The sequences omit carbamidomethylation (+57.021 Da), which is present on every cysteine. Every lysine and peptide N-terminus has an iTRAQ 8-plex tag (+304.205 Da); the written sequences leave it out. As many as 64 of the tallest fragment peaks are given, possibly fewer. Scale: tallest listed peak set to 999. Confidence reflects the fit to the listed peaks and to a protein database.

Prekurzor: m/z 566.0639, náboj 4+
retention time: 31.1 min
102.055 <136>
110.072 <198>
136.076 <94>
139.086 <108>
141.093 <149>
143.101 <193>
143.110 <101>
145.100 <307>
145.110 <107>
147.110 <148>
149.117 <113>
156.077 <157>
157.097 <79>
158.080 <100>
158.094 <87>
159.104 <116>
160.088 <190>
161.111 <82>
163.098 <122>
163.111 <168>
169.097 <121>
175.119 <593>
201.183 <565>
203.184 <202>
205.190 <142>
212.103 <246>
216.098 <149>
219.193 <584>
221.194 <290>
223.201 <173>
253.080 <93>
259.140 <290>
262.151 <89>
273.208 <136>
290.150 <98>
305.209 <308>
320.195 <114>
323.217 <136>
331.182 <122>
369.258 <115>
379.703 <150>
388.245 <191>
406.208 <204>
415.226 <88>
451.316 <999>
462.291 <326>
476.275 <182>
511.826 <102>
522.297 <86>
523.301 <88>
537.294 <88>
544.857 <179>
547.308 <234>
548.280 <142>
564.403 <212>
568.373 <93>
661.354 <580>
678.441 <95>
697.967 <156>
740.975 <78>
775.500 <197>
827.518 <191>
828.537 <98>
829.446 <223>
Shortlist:
1. GNANPAISQAEEPNIK, probability 99%
Theoretical neutral mass: 2260.2273 Da
Precursor error: -0.3 ppm
Matched intensity: 27%
Bonds covered: 8 of 15
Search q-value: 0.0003
Species: Penaeus vannamei
Peak assignments:
imm E: 102.055
cleaved tag: 305.209
y4++: 388.245
y1+: 451.316
b2+: 476.275
b3+: 547.308
y2+: 564.403
b4+: 661.354
y3+: 678.441
y4+: 775.500
b6+: 829.446

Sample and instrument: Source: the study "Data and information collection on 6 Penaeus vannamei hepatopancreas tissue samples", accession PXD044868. Taxon: Penaeus vannamei. Experimental condition: material: hepatopancreas; treatment: white spot syndrome virus infection; time: 12 h post infection. The digesting enzyme was trypsin. Run on Q Exactive HF.